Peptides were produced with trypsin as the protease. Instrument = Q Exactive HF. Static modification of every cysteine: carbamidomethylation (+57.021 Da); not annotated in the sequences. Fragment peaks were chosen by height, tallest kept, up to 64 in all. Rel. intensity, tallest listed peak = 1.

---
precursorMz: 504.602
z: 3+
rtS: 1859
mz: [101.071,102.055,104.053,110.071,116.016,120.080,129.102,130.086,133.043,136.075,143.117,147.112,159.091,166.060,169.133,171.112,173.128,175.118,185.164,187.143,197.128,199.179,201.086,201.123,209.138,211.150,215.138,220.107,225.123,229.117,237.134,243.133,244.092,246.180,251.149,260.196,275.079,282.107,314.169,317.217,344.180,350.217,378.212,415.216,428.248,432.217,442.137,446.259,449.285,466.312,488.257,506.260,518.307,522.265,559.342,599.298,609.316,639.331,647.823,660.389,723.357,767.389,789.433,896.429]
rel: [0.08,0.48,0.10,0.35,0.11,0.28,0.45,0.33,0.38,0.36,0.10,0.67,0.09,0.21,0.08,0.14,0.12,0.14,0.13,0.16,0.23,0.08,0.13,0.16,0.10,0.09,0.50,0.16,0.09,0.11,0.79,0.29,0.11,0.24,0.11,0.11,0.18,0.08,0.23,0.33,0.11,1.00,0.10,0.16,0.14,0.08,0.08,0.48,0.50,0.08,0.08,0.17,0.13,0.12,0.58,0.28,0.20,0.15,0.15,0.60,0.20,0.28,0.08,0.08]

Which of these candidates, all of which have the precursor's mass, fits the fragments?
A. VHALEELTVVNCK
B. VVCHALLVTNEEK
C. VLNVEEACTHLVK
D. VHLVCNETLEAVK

It is D, VHLVCNETLEAVK.

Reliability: almost certain, 99%
Fragment matches:
b3	350.217
b2	237.134
y1	147.112
y6	660.389
y5	559.342
int TL	215.138
b4	449.285
imm. E	102.055
y4	446.259
y1-18	129.102
imm. C(cam)	133.043
imm. H	110.071
y1-17	130.086
y3	317.217
int LE	243.133
y2	246.180
int TL-18	197.128
int LEA	314.169
b6	723.357
b5	609.316
int CN	275.079
int TL-28	187.143
int TLEA	415.216
y4-18	428.248
int AV	171.112
int EA	201.086
int HL	251.149
int NE	244.092
int ETL	344.180
a2	209.138
int AV-28	143.117
int LE-18	225.123
y7	789.433